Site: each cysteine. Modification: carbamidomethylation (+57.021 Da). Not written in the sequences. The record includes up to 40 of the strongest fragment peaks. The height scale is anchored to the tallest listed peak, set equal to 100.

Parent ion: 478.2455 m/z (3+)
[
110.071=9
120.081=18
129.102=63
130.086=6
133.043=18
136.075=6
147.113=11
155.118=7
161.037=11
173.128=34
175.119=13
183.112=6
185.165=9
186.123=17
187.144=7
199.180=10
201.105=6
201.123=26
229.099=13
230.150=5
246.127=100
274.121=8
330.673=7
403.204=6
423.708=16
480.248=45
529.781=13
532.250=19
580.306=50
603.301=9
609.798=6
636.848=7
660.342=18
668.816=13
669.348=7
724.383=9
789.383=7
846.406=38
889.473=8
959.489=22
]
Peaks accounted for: 175.119 (y1 +R) | 403.204 (y3 +NN) | 532.250 (y4 +E) | 660.342 (y5 +K) | 330.673 (y5 2+) | 789.383 (y6 +E) | 846.406 (y7 +G) | 423.708 (y7 2+) | 959.489 (y8 +I) | 480.248 (y8 2+) | 529.781 (y9 2+ +V) | 580.306 (y10 2+ +T) | 636.848 (y11 2+ +I) | 274.121 (b2 +CI) | 133.043 (a1) | 246.127 (a2) | 173.128 (int(TV-CO)) | 183.112 (int(TV-H2O)) | 201.123 (int(TV))
Best match: CITVIGEKENNR
Estimated confidence: confident
Monoisotopic mass: 1431.7140 Da
Intensity explained: 65%
Bond coverage: 10 of 11
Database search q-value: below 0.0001
Order not shown by the fragments: none

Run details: Sample organism: Nasonia vitripennis. Enzyme used for proteolysis: trypsin. Spectra from Q Exactive HF.